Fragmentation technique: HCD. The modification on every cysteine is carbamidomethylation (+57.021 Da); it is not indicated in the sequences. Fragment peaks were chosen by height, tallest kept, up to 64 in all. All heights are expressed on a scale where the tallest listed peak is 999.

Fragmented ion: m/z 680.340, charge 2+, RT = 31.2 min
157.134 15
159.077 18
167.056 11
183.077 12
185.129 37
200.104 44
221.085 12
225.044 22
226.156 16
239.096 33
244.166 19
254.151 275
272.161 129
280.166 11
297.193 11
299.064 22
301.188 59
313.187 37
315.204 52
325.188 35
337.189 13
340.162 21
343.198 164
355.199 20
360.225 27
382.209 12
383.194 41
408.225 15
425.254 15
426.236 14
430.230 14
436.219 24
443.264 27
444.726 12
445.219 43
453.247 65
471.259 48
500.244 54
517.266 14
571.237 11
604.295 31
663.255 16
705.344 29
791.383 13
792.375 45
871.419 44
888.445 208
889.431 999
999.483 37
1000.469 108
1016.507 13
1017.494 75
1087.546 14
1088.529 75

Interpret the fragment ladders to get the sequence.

The precursor m/z of 680.340 at charge 2+ translates to a neutral mass of 1358.665 Da.

We read the y series from the C-terminus, starting from water plus a proton (19.018):
y2 244.166: +225.148 = a mass that would fit K + P
y3 301.188: +57.022 = G
y4 430.230: +129.042 = maybe E
y5 517.266: +87.036 = S
y6 604.295: +87.029 = S
y7 705.344: +101.049 = T
y8 792.375: +87.031 = S
y9 889.431: +97.056 = P
y10 1017.494: +128.063 = Q
y11 1088.529: +71.035 = A
Intact peptide (MH+) less the final y ion: 271.14 = a mass that would fit D + R

b series read N-terminus first; origin at a proton (1.007):
b2 159.077: +158.070 = a mass that would fit A + S, or G + T
b3 272.161: +113.084 = L/I
b4 343.198: +71.037 = A
b5 471.259: +128.061 = Q

From these steps alone: [158.070 Da]LAQPSTSS[129.042 Da]G[225.148 Da]. L is written for L/I.

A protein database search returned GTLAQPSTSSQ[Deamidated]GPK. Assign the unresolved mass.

- GT: calculated 158.069, observed 158.070
- Q[Deamidated]: calculated 129.043, observed 129.042
- PK: calculated 225.148, observed 225.148
Total: 1358.668 Da calculated, 1358.665 Da from the precursor.

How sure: 90%
Fragment ions:
ion	m/z
y9	889.43
b3-H2O	254.15
b4	343.20
b3	272.16
y10-NH3	1000.47
y10	1017.49
y11	1088.53
b5-H2O	453.25
y3	301.19
a4	315.20
b5	471.26
y8	792.38
internal AQ	200.10
y9-H2O	871.42
y9(2+)	445.22
internal LA	185.13
internal LAQ	313.19
y10-H2O	999.48
b4-H2O	325.19
y6	604.30
y7	705.34
a5	443.26
y2	244.17
b2	159.08
y2-H2O	226.16
internal LA-CO	157.13
y4	430.23
y5	517.27